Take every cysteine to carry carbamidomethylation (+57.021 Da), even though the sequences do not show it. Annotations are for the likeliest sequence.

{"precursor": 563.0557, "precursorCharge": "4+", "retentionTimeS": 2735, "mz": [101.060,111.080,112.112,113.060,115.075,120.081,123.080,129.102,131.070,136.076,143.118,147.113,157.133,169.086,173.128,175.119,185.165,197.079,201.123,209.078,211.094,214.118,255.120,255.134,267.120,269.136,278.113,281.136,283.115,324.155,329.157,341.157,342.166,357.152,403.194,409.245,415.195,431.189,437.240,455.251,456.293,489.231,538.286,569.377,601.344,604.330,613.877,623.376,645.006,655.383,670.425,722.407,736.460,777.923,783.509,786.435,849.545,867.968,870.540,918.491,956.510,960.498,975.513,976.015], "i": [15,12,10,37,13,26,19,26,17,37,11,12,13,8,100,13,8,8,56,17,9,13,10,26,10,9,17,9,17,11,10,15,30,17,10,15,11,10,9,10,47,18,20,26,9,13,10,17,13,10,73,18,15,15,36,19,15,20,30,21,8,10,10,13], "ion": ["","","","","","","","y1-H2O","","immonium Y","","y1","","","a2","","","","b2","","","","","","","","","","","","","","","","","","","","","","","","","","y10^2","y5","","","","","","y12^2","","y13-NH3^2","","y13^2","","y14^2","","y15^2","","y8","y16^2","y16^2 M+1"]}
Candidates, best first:
- SLVNTYQEILKNELAEKEK (0.99)
Modified residues: none
Chemical formula: C99H165N25O34
Precursor mass error: -0.6 ppm
Observed mass: 2248.194 Da

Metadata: Digestion was done with trypsin. Fragmentation by HCD; spectra measured on Orbitrap Exploris 480.